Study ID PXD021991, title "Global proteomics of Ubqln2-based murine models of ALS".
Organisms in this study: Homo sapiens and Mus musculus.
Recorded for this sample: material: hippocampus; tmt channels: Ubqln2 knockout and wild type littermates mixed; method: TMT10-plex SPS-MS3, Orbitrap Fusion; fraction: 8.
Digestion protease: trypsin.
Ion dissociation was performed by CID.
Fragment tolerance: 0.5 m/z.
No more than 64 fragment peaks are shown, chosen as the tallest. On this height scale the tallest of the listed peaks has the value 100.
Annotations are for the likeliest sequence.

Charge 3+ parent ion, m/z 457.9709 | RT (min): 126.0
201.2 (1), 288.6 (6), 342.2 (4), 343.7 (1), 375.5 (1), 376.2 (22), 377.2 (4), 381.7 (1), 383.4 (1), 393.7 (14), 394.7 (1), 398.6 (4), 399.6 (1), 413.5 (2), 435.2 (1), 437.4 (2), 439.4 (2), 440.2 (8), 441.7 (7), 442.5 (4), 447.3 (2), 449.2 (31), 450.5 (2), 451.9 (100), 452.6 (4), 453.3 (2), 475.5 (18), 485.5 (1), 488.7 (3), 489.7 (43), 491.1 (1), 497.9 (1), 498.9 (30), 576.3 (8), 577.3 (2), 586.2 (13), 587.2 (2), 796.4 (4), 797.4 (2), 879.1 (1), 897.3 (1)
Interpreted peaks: 376.2 = y1 +K[TMT6plex], 576.3 = y3 +TV, 288.6 = y3^2, 393.7 = y5^2 +PL, 586.2 = b4, 342.2 = b5^2 +P, 796.4 = b6 +L, 398.6 = b6^2, 449.2 = b7^2 +T, 498.9 = b8^2 +V, 440.2 = b7-18^2, 489.7 = b8-18^2, 451.9 = p-18^3, 377.2 = y1 M+1, 577.3 = y3 M+1, 587.2 = b4 M+1, 797.4 = b6 M+1
Suggested sequence: [TMT6plex]-LGSVPLTVK[TMT6plex] [98%]
PTMs: a TMT 6/10/11-plex tag on the N-terminus and a TMT 6/10/11-plex tag on K9 | Formula: C58[13C]8H116N12[15N]2O16 | Precursor mass error: +0.4 ppm | Protein match: TRPM8 channel-associated factor 1 (Tcaf1, Q8BNE1) | Residues: 624-632 | Taxon: Mus musculus